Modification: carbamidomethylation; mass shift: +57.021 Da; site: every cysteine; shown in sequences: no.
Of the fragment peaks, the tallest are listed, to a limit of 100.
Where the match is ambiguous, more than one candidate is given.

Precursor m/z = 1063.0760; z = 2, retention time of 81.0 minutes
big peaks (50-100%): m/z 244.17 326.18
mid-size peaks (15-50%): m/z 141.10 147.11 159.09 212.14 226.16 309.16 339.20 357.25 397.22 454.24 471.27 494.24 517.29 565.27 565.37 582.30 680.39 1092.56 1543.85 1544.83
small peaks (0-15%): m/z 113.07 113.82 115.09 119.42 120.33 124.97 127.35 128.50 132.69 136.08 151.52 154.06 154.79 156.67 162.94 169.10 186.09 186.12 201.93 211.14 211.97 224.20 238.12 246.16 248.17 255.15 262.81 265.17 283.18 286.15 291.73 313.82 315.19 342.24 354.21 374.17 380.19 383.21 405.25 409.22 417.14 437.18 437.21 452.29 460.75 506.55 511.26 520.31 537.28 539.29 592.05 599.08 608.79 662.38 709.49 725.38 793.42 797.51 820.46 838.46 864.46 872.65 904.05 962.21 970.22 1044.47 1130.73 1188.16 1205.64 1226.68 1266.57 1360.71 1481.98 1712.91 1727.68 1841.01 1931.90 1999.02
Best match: APR[+0.9840]AGQPLQLLDASWYLPK (very high, 99%)
Modifications: citrullination on R3; Formula: C99H153N25O27; Monoisotopic mass: 2124.1368 Da; Precursor error: +0.3 ppm; Matched intensity: 57%; Protein: 3-mercaptopyruvate sulfurtransferase (MPST, P25325); Position in protein: 22-40; Organism: Homo sapiens
Labelled peaks:
- y1, 147.11
- y2, 244.17
- y3, 357.25
- y4, 520.31
- y6, 793.42
- y7, 864.46
- y9, 1092.56
- y10, 1205.64
- y13, 1543.85
- b2, 169.10
- b3, 326.18
- b4, 397.22
- b5, 454.24
- b6, 582.30
- b9++, 460.75
- b10++, 517.29
- y2-H2O, 226.16
- b3-NH3, 309.16
- b4-NH3, 380.19
- b5-NH3, 437.21
- b6-NH3, 565.27
- a2, 141.10
- int. GQ, 186.09
- int. PL, 211.14
- int. PR[+0.9840], 255.15
- int. R[+0.9840]AG, 286.15
- int. QPL, 339.20
- int. PR[+0.9840]AG, 383.21
- int. SWY, 437.18
- int. PLQL, 452.29
- int. PR[+0.9840]AGQ, 511.26
- int. PLQLL, 565.37
- int. PLQLLD, 680.39
- immonium Y, 136.08
- immonium W, 159.09

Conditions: Organism of origin: Homo sapiens. Sample conditions: clinical group: histologically normal; time: adult; material: spinal cord; extract: basic reversed-phase peptide fractionation; method: basic reversed-phase fractionation, LTQ Orbitrap Elite; fraction: 07. The digest was prepared with trypsin. Fragmentation mode: HCD.